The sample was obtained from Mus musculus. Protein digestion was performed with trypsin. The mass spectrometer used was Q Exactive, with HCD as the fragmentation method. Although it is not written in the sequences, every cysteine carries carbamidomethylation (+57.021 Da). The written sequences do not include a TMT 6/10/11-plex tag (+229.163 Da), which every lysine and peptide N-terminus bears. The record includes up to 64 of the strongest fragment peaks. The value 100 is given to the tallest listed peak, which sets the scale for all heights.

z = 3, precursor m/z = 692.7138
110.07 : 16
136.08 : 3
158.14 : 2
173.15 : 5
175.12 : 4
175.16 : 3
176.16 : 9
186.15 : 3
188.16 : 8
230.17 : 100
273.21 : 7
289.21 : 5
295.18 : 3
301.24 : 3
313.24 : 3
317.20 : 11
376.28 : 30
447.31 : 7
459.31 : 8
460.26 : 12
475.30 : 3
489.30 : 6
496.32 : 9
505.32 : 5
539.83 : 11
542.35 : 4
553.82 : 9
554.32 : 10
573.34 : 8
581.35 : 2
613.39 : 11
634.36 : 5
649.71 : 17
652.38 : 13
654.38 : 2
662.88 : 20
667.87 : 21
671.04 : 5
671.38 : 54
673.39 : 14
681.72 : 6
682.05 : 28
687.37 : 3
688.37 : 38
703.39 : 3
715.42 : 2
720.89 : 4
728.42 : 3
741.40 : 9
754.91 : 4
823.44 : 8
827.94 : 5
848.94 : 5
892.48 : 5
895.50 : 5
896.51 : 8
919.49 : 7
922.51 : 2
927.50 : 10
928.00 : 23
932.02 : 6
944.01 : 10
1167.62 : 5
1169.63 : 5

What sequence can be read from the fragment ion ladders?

Precursor (3+) at m/z 692.7138: neutral mass 2075.120 Da.

y series from the C-terminal end, starting value H2O + H+ (19.018):
y1 376.28: +357.26 = K(+229.16)
y2 505.32: +129.04 = E
y3 634.36: +129.04 = E
How far from the last y ion to MH+? 1441.77 = a gap (residues unknown)

b series, read from the N-terminus, beginning at a proton (1.007):
b1 317.20: +316.19 = S with the terminal +229.16
b2 460.26: +143.06 = E(+14.02)
b3 573.34: +113.08 = L/I
b4 688.37: +115.03 = D

Between the cleavages of b 688.37 and y 634.36, by the precursor mass: 754.40 = a gap (residues unknown)

These steps get as far as SE[Methyl]LD<754.40>EEK, leaving the gaps open. L stands for leucine or isoleucine, which have the same mass.

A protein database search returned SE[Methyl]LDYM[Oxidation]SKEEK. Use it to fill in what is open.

754.40: YM[Oxidation]SK[TMT6plex], 754.389 by calculation
Calculated mass 2075.107 Da; observed 2075.120 Da.

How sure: fairly high
Fragment assignments: [(136.08, "immonium Y"), (230.17, "cleaved tag"), (289.21, "a1"), (317.20, "b1"), (376.28, "y1"), (460.26, "b2"), (496.32, "y4²⁺"), (505.32, "y2"), (539.83, "y5²⁺"), (573.34, "b3"), (634.36, "y3"), (671.38, "precursor-CH4SO³⁺"), (688.37, "b4"), (703.39, "internal SKEE")]